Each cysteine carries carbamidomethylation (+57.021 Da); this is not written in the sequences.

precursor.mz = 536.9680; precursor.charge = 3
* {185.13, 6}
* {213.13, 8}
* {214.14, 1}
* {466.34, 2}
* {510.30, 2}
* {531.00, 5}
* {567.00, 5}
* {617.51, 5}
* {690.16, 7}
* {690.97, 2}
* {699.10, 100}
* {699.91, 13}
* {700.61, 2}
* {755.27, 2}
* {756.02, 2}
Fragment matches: 567.00 y11++; 617.51 y12++; 699.10 y13++; 466.34 y13+++; 213.13 b2; 185.13 a2; 531.00 prec-H2O+++
Peptide matches:
#1 VIYTPIHGSGNVPVR, high, 90%
Mods: none
Chemical formula: C73H117N21O20
Calculated monoisotopic mass: 1607.8784 Da
Error: +2.4 ppm
Bonds covered: 3 of 14
Precursor neutral mass: 1607.882 Da
Order not fixed by the main ion series: V1-I2, P5-R15

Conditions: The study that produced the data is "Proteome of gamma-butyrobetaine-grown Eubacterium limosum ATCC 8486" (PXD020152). Sample species: Eubacterium limosum. Sample conditions: strain: ATCC 8486; genome: CP019962.1; material: cells; treatment: gamma-butyrobetaine as growth substrate; dose: 50 mM; medium: defined anaerobic low salt medium. Digest: trypsin. The experiment used Orbitrap Fusion as its mass spectrometer. Fragment tolerance: 0.5 m/z.